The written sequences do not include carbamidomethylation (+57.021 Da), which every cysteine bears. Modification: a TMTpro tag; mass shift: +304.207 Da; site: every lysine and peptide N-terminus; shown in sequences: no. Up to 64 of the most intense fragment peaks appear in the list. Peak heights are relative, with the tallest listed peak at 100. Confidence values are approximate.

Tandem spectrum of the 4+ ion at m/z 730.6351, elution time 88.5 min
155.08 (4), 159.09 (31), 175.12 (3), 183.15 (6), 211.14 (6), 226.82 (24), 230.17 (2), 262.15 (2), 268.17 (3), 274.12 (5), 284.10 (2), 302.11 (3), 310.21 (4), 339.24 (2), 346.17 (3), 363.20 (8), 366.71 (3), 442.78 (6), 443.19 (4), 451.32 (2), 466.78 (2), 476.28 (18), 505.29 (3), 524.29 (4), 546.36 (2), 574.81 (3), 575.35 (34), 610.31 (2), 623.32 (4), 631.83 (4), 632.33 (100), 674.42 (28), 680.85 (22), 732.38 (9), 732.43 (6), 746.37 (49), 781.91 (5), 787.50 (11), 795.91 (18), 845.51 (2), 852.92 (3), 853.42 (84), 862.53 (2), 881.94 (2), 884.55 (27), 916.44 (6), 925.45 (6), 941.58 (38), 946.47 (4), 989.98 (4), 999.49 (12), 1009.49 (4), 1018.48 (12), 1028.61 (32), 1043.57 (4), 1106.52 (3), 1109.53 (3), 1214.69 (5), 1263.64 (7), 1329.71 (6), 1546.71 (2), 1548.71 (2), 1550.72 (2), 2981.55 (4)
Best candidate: AESALRDTDPMVDWSGPLVVLTSR, 99%
Modifications: only the fixed ones
Formula: C121[13C]7H208N32[15N]2O41S
Mass error: -0.7 ppm
Explained intensity: 84%
Cleavages seen: 19 of 23
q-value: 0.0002
Organism: Bdellovibrio bacteriovorus
Precursor neutral mass: 2918.511 Da
Residues the ladder does not order: A1-E2, S3-R6
Fragment matches:
155.08 → int GP
159.09 → imm W
175.12 → y1
183.15 → int PL-CO
211.14 → int PL
262.15 → y2
268.17 → int GPL
274.12 → int WS
302.11 → int DW
310.21 → int PLV
346.17 → y3-NH3
363.20 → y3
442.78 → y8++
443.19 → int DPMV
466.78 → b6++
476.28 → y4
505.29 → b2
524.29 → b7++
574.81 → b8++
575.35 → y5
623.32 → b9-H2O++
632.33 → b9++
674.42 → y6
680.85 → b10++
746.37 → b11++
787.50 → y7
795.91 → b12++
853.42 → b13++
884.55 → y8
941.58 → y9
946.47 → b14++
989.98 → b15++
1009.49 → b16-H2O++
1018.48 → b16++
1028.61 → y10
1214.69 → y11
1263.64 → b9
1329.71 → y12

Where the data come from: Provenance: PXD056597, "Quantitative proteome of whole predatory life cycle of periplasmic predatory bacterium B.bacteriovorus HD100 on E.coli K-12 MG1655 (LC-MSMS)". Organism(s): Bdellovibrio bacteriovorus HD100. Sample conditions: strain: HD100 and K-12 MG1655; material: cell pellet; genotype: wild type; medium: Ca/HEPES buffer. Digestion: trypsin. The measurements were made on Orbitrap Fusion Lumos.